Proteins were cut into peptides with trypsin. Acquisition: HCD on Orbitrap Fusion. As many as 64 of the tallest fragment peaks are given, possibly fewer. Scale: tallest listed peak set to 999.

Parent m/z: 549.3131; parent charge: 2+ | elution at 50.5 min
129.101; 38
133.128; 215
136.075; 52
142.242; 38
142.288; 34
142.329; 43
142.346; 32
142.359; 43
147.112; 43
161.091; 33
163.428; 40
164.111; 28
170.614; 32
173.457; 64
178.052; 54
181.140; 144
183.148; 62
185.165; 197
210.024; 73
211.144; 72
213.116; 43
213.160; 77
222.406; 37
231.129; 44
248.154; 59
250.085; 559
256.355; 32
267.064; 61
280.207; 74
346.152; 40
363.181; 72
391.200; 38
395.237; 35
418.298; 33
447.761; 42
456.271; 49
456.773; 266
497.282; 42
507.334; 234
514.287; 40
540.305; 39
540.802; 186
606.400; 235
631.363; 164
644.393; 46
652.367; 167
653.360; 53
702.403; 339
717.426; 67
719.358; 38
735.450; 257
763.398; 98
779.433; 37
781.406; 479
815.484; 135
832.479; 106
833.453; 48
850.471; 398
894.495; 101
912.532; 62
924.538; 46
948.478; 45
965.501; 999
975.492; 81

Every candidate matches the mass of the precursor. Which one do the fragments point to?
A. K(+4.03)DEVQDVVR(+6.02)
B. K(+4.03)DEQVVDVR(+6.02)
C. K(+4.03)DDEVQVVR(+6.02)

Choose C, K(+4.03)DDEVQVVR(+6.02).

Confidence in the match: 99%
Peak assignments: 181.14 y1, 280.21 y2, 507.33 y4, 606.40 y5, 735.45 y6, 850.47 y7, 965.50 y8, 248.15 b2, 363.18 b3, 719.36 b6, 164.11 y1-NH3, 717.43 y6-H2O, 833.45 y7-NH3, 948.48 y8-NH3, 231.13 b2-NH3, 346.15 b3-NH3, 540.31 parent-H2O²⁺, 540.80 parent-NH3²⁺